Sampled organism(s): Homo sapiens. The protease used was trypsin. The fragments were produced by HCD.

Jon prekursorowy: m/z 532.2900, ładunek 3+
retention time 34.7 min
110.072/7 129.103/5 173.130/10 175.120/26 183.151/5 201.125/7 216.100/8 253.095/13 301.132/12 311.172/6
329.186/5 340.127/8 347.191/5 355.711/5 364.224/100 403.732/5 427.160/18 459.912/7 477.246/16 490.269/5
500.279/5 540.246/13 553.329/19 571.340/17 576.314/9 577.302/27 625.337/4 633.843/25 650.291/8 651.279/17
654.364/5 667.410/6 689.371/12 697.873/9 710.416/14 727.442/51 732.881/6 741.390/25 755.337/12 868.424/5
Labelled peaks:
y1: 175.120
y5: 727.442
y5^2: 364.224
y7^2: 490.269
y9^2: 577.302
y10^2: 633.843
y11^2: 697.873
y12^2: 741.390
b2: 201.125
b3: 329.186
b8: 868.424
y3-NH3: 500.279
y5-NH3: 710.416
y5-NH3^2: 355.711
y10-NH3^2: 625.337
y12-NH3^2: 732.881
b3-H2O: 311.172
a2: 173.130
internal SQ: 216.100
internal HD: 253.095
internal SHD: 340.127
internal SSHD: 427.160
internal PLWR: 553.329
H immonium: 110.072
Match: LSQLSSHDPLWRR
Est. probability: 0.99
Alternative assignments: -
Mods: none
Elemental formula: C70H111N23O20
Mass error: +6.6 ppm
Share of listed intensity explained: 73%
Bonds covered: 7 of 12
Taxon: Homo sapiens
Order not shown by the fragments: H7-D8, P9-R12